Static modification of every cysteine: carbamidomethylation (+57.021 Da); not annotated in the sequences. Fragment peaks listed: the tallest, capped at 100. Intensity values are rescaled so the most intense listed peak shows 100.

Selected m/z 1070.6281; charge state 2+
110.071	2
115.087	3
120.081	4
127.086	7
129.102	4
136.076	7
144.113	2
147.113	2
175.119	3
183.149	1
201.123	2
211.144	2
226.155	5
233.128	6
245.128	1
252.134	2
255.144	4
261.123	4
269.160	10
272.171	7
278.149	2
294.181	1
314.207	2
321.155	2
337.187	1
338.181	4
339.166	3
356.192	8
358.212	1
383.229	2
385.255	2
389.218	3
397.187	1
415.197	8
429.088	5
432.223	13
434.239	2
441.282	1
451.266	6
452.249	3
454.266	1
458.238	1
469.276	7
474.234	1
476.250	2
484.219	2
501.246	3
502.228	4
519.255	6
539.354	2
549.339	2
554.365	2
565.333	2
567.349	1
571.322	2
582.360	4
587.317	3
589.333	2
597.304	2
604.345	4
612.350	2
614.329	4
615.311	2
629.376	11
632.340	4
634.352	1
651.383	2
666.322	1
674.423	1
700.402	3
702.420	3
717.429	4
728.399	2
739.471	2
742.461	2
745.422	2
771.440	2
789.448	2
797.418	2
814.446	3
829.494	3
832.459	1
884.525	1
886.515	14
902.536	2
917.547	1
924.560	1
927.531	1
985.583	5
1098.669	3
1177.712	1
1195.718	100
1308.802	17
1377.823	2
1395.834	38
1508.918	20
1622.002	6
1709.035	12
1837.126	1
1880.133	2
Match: (carb)-YPKSLLSLPLVGSLPFLPR
Conf.: 0.95
Precursor error: -1.8 ppm; Intensity explained: 71%; Bond coverage: 16 of 18; Observed mass: 2139.242 Da; Stretches of unproven order: Y1-P2, P15-F16
Peak identities: 120.08 imm(F), 136.08 imm(Y), 175.12 y1, 183.15 LP-CO internal, 201.12 SL internal, 211.14 LP internal, 226.16 PK internal, 245.13 PF internal, 255.14 y2-NH3, 272.17 y2, 314.21 SLL internal, 358.21 LPF internal, 385.26 y3, 415.20 b3-NH3, 432.22 b3, 454.27 PLVGS internal, 501.25 b4-H2O, 502.23 b4-NH3, 519.26 b4, 539.35 PKSLL internal, 567.35 PLVGSL internal, 604.35 a5, 612.35 y5-NH3, 614.33 b5-H2O, 615.31 b5-NH3, 629.38 y5, 632.34 b5, 717.43 a6, 728.40 b6-NH3, 742.46 y6, 745.42 b6, 814.45 b7-H2O, 829.49 y7, 832.46 b7, 886.52 y8, 927.53 b8-H2O, 985.58 y9, 1098.67 y10, 1177.71 y11-H2O, 1195.72 y11, 1308.80 y12, 1377.82 y13-H2O, 1395.83 y13, 1508.92 y14, 1622.00 y15, 1709.04 y16, 1837.13 y17

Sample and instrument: Origin (species): Homo sapiens. Sample details: clinical group: histologically normal; time: adult; material: adrenal gland; extract: SDS-PAGE gel protein fractionation; method: gel fractionation, LTQ Orbitrap Velos; fraction: 25. The digesting enzyme was trypsin. Spectra were acquired by HCD fragmentation.